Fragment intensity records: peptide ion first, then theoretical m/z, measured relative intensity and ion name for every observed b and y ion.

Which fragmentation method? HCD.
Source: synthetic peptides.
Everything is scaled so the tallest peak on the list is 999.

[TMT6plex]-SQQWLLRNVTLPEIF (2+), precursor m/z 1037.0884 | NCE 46
166.086 120 y1
279.170 80 y2
317.202 430 b1
445.261 410 b2
505.266 40 y4
571.338 200 b7++
573.319 999 b3
628.359 190 b8++
677.893 70 b9++
728.417 80 b10++
759.399 769 b4
872.483 480 b5
985.567 170 b6
1141.668 30 b7
1255.711 40 b8

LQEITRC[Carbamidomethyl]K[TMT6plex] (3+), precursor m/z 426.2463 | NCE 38
242.150 100 b2
346.707 100 y3++
376.276 270 y1
397.231 300 y4++
453.773 420 y5++
518.295 999 y6++
536.306 290 y2
582.324 739 y7++

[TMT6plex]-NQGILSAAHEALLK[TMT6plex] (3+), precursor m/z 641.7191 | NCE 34
344.213 30 b1
376.276 480 y1
470.295 400 y6++
472.272 20 b2
489.360 589 y2
505.813 50 y7++
529.293 90 b3
541.332 30 y8++
561.317 470 b9++
584.848 40 y9++
602.444 440 y3
625.838 999 b10++
641.390 460 y10++
661.357 799 b11++
673.481 829 y4
717.899 270 b12++
755.461 120 b5
774.441 60 b13++
802.524 579 y5
842.493 110 b6
913.530 220 b7
939.582 140 y6
984.568 679 b8
1010.620 50 y7
1168.689 20 y9

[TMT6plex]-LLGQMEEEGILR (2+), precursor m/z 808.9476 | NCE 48
175.119 999 y1
288.203 150 y2
343.254 909 b1
401.287 40 y3
456.338 310 b2
458.309 430 y4
513.360 280 b3
587.351 150 y5
641.418 500 b4
716.394 90 y6
772.459 150 b5
845.436 30 y7
901.501 110 b6
976.477 30 y8
1030.544 60 b7
1104.535 10 y9
1159.587 30 b8
1161.557 60 y10
1216.608 40 b9
1274.641 40 y11

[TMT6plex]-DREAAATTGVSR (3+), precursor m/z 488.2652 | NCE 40
175.119 559 y1
251.153 310 b2++
262.151 110 y2
310.672 20 y6++
315.674 220 b3++
345.197 180 b1
351.193 130 b4++
361.219 90 y3
386.711 130 b5++
418.241 549 y4
422.230 170 b6++
472.754 180 b7++
519.289 549 y5
523.277 200 b8++
551.788 999 b9++
559.799 310 y11++
601.322 190 b10++
620.336 460 y6
630.341 30 b3
644.838 170 b11++
691.373 340 y7
701.378 30 b4
762.410 180 y8
772.415 60 b5
833.448 140 y9
843.452 50 b6
944.500 50 b7
962.490 100 y10
1102.569 130 b9

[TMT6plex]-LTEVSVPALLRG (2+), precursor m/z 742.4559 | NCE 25
232.140 40 y2
343.254 999 b1
444.302 300 b2
573.345 470 b3
626.398 490 y6
672.413 430 b4
704.940 789 b11++
725.467 140 y7
759.445 200 b5
812.499 330 y8
858.513 470 b6
911.567 280 y9
1026.603 80 b8
1040.610 110 y10
1141.658 400 y11

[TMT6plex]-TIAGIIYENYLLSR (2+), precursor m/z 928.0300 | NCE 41
175.119 450 y1
262.151 130 y2
331.218 999 b1
375.235 110 y3
444.302 440 b2
488.319 100 y4
515.339 310 b3
572.361 709 b4
651.382 100 y5
685.445 729 b5
765.425 260 y6
798.529 599 b6
894.468 60 y7
961.592 120 b7
1057.531 110 y8
1090.635 110 b8
1170.615 100 y9
1204.677 110 b9
1283.699 30 y10
1340.721 120 y11
1367.741 20 b10
1411.758 140 y12
1524.842 70 y13

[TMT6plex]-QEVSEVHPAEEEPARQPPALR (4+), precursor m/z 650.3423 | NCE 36
175.119 90 y1
358.229 20 b1
487.271 50 b2
503.301 120 y9++
519.775 60 b7++
520.943 90 y14+++
553.346 50 y5
566.629 40 y15+++
567.823 60 y10++
586.340 70 b3
603.819 10 b9++
632.344 60 y11++
668.341 10 b10++
673.372 40 b4
681.404 30 y6
696.865 80 y12++
732.384 150 y13++
771.055 10 b19+++
780.910 999 y14++
797.383 30 b12++
802.414 360 b5
808.750 10 b20+++
849.440 70 y15++
898.974 20 y16++
901.483 390 b6
1007.011 20 y18++
1038.542 40 b7

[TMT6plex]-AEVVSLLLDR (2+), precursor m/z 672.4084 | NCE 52
175.119 999 y1
290.146 80 y2
301.207 300 b1
403.230 40 y3
430.250 659 b2
516.314 30 y4
529.318 410 b3
628.387 220 b4
629.398 20 y5
715.419 220 b5
716.430 20 y6
815.499 10 y7
828.503 20 b6
914.567 20 y8

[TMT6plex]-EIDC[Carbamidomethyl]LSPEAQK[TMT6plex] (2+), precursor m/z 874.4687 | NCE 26
359.213 370 b1
376.276 330 y1
472.297 260 b2
504.334 170 y2
575.371 330 y3
587.324 999 b3
704.414 40 y4
747.354 240 b4
801.467 859 y5
860.439 440 b5
888.499 569 y6
947.471 649 b6
1001.583 140 y7
1044.523 10 b7
1161.614 669 y8
1173.566 220 b8
1244.603 120 b9
1276.641 250 y9
1372.662 150 b10
1389.724 200 y10